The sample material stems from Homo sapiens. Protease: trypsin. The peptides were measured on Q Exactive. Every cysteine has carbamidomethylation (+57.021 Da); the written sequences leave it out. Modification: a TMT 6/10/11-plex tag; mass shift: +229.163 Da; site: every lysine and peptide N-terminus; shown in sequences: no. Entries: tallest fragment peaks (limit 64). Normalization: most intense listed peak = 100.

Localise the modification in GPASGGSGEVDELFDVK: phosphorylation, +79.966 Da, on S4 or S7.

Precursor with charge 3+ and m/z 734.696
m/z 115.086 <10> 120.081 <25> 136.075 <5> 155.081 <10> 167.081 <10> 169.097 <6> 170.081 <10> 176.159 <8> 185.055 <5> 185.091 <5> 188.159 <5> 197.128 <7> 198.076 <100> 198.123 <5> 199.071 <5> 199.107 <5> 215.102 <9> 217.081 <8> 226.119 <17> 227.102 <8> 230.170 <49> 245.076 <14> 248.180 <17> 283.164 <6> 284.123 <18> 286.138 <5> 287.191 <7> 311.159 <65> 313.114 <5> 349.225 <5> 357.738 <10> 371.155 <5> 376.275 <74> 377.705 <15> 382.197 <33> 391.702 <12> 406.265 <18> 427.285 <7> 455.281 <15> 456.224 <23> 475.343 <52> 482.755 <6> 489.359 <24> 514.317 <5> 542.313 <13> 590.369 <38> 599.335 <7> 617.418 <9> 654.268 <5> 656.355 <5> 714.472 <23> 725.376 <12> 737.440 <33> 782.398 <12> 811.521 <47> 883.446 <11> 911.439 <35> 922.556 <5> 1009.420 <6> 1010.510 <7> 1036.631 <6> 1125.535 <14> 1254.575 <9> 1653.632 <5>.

b4 at 542.313, b5 at 599.335 and b6 at 656.355 can be matched with the modification on S7, but not with it on S4. The position is S7, as in GPASGGS[+79.9663]GEVDELFDVK.

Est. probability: 99%
Peak identities:
y1: 376.275
y2: 475.343
y3: 590.369
y4: 737.440
b1: 287.191
b3: 455.281
b4: 542.313
b5: 599.335
b6: 656.355
b9: 1009.420
b7-H3PO4: 725.376
b8-H3PO4: 782.398
b9-H3PO4: 911.439
b10-H3PO4: 1010.510
b11-H3PO4: 1125.535
b12-H3PO4: 1254.575
a3: 427.285
a4: 514.317
internal-GEV: 286.138
immonium F: 120.081
intact tag: 230.170